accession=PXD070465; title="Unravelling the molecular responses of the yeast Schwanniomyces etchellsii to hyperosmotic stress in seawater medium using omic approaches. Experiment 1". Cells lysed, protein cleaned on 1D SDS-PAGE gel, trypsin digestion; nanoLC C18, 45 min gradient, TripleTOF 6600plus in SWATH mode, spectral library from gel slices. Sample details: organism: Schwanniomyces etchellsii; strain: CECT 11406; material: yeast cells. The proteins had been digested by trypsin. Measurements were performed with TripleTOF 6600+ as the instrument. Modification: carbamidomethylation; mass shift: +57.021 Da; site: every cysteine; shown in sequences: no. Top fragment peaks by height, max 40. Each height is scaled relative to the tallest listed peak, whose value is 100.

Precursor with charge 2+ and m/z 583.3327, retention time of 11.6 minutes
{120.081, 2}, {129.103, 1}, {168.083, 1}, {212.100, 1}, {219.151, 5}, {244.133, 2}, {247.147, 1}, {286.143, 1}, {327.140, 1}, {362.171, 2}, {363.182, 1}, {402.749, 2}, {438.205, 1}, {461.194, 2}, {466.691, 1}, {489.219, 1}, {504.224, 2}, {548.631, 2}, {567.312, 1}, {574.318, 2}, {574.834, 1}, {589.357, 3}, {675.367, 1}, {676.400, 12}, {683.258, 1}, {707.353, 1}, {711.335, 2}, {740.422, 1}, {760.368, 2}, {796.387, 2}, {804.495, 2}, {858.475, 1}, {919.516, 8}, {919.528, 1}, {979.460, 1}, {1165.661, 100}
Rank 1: FVDKSSTILR
Confidence: 90%
Alternatives: none found
Formula: C52H88N14O16; Calculated monoisotopic mass: 1164.6503 Da; Precursor mass error: +0.5 ppm; Share of listed intensity explained: 80%; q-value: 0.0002; Stretches of unproven order: F1-V2, S6-R10
Peak annotations: 589.36 y5, 676.40 y6 +S, 804.50 y7 +K, 402.75 y7++, 919.52 y8 +D, 247.15 b2 +FV, 362.17 b3 +D, 219.15 a2, 574.32 prec-H2O++, 1165.66 prec, 120.08 imm. F